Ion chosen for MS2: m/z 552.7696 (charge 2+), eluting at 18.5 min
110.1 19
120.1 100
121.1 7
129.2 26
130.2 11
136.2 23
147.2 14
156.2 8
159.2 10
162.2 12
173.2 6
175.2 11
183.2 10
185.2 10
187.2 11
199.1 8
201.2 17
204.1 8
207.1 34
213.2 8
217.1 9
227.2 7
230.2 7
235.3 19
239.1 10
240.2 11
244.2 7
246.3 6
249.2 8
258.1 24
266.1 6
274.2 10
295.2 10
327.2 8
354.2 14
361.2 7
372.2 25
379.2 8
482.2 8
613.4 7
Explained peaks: imm. H = 110.1, a2 = 207.1, b2-H2O or y2-H2O = 217.1, y2 or b2 = 235.3, b3-H2O = 274.2, y3-H2O = 354.2, b4-H2O = 361.2, y3 = 372.2, b4 = 379.2, y4-H2O = 482.2, y5 = 613.4
Proposed sequence: FSGSILQHTD, 75%; else none of these, 25%

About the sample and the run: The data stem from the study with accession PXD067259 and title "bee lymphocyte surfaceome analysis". Source organism: Apis mellifera. Sample conditions: material: hemocytes; extract: cell-surface tryptic shaving peptides. Digestion was done with trypsin. Instrument: Orbitrap Exploris 240 (fragmentation by HCD). Fragment tolerance: 0.5 m/z.